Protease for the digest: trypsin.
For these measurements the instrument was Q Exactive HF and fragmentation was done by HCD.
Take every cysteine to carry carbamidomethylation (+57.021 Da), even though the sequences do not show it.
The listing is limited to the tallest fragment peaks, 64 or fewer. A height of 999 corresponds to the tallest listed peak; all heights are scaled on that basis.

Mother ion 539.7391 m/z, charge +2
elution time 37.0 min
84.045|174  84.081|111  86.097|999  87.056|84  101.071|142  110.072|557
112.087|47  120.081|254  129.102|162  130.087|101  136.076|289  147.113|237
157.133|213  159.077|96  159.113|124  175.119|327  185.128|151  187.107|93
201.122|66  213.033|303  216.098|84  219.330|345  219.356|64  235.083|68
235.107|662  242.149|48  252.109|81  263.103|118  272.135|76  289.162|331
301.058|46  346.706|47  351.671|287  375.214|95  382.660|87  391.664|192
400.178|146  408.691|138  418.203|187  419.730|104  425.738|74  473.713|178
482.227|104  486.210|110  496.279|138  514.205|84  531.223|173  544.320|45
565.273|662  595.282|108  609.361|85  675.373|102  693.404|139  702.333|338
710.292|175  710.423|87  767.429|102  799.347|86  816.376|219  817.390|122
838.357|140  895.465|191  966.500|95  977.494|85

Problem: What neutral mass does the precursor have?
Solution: Computed: 1077.464 Da. Method: (m/z − 1.00728) × 2.

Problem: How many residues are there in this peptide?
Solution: Number of residues: 8.

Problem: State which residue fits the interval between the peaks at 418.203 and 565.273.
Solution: Taking the difference yields 147.070, in agreement with phenylalanine (F), residue mass 147.068.

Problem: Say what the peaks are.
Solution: 175.12: y1+ +R, 289.16: y2+ +N, 418.20: y3+ +E, 565.27: y4+ +F, 702.33: y5+ +H, 351.67: y5++, 816.38: y6+ +N, 408.69: y6++, 482.23: y7++ +F, 263.10: b2+ +DF, 514.21: b4+ +NH, 272.14: y2-NH3+, 799.35: y6-NH3+, 400.18: y6-NH3++, 473.71: y7-NH3++, 235.11: a2+, 486.21: a4+, 531.22: parent-NH3++, 252.11: int NH, 84.05: imm. E-H2O, 87.06: imm. N, 110.07: imm. H, 112.09: imm. R-NH3, 120.08: imm. F

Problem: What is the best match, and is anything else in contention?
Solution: DFNHFENR
ID confidence: confident

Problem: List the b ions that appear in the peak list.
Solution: b2 and b4.

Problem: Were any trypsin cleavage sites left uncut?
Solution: Count: 0.

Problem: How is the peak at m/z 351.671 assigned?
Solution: Ion: y5++. m/z: 351.671. Corresponds to the last 5 residues (HFENR), charge 2+.

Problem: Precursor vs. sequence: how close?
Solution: +0.8 ppm, based on a calculated m/z of 539.7387.